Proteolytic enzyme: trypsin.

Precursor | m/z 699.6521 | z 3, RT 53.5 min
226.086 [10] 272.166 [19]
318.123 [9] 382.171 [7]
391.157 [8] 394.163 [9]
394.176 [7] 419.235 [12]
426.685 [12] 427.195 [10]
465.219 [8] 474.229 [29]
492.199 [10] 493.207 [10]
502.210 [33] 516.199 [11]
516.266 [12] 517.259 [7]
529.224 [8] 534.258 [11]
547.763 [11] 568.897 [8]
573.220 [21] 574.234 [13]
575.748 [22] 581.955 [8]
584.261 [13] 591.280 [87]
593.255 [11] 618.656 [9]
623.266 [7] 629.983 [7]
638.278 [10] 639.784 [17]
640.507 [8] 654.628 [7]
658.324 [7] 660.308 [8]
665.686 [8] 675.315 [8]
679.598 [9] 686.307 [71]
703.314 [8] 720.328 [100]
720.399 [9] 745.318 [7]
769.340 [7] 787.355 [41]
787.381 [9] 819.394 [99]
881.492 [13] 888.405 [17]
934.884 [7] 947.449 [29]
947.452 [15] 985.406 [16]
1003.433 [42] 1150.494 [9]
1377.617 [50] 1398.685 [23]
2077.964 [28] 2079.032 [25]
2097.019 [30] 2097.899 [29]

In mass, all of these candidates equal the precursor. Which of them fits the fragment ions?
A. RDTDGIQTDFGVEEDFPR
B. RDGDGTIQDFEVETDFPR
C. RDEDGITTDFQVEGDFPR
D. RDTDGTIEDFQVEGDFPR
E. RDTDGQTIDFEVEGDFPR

RDEDGITTDFQVEGDFPR (C). Count of matched b and y ions: 5 for A, 3 for B, 21 for C, 16 for D and 8 for E.

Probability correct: 0.99
Fragment matches: {"272.166": "y2", "391.157": "internal DFQ", "394.176": "b7++", "419.235": "y3", "465.219": "y8-H2O++", "474.229": "y8++", "493.207": "b9-H2O++", "502.210": "b9++", "516.199": "b4", "534.258": "y4", "547.763": "y9++", "573.220": "b5", "575.748": "b10++", "591.280": "y5", "639.784": "b11++", "686.307": "b6", "703.314": "y6-NH3", "720.328": "y6", "745.318": "b13-NH3++", "769.340": "b7-H2O", "787.355": "b7", "819.394": "y7", "888.405": "b8", "947.452": "y8", "985.406": "b9-H2O", "1003.433": "b9", "1150.494": "b10", "1377.617": "b12"}